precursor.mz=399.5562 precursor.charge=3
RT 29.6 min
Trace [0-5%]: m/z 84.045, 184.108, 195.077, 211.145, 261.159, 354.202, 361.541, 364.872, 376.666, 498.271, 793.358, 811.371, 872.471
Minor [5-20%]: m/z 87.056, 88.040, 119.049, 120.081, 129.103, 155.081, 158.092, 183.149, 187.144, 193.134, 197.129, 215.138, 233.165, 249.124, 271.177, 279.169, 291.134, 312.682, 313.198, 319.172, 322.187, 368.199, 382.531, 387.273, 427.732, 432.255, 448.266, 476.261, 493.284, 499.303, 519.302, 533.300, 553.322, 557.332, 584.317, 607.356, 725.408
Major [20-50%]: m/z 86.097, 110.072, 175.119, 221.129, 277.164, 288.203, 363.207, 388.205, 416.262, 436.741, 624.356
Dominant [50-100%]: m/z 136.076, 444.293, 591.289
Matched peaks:
- 436.741: y7²⁺
- 175.119: y1
- 221.129: internal-FT-CO
- 110.072: imm H
- 86.097: imm L/I
- 288.203: y2
- 277.164: y4²⁺
- 416.262: y3
- 363.207: y6²⁺
- 624.356: y5
- 120.081: imm F
- 553.322: y4
- 312.682: y5²⁺
- 725.408: y6
- 183.149: internal-PL-CO
- 249.124: internal-FT
- 493.284: y8²⁺
- 271.177: y2-NH3
- 233.165: internal-LF-CO
- 87.056: a1
- 427.732: y7-H2O²⁺
- 158.092: y1-NH3
- 533.300: y9-NH3²⁺
- 211.145: internal-PL
- 184.108: a2
- 872.471: y7
- 261.159: internal-LF
- 84.045: imm Q-NH3
- 361.541: y9³⁺
- 195.077: b2-NH3
- 354.202: y6-H2O²⁺
Plausible peptides:
1) NPLFTAHQIR: secure
Share of listed intensity explained: 51%; Organism: Frankia alni; Neutral mass: 1195.647 Da
Likely co-fragmented peptide: RVGYDYGVIR (3+), giving b3 313.198, y3 387.273, y4 444.293, b4 476.261, b5 591.289, y5 607.356, b7 811.371

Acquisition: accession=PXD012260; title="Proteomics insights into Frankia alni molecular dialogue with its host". The sample originates from Frankia alni ACN14a. Sample details: strain: ACN14a. Enzymatic digestion was performed using trypsin. The instrument in this experiment was Q Exactive.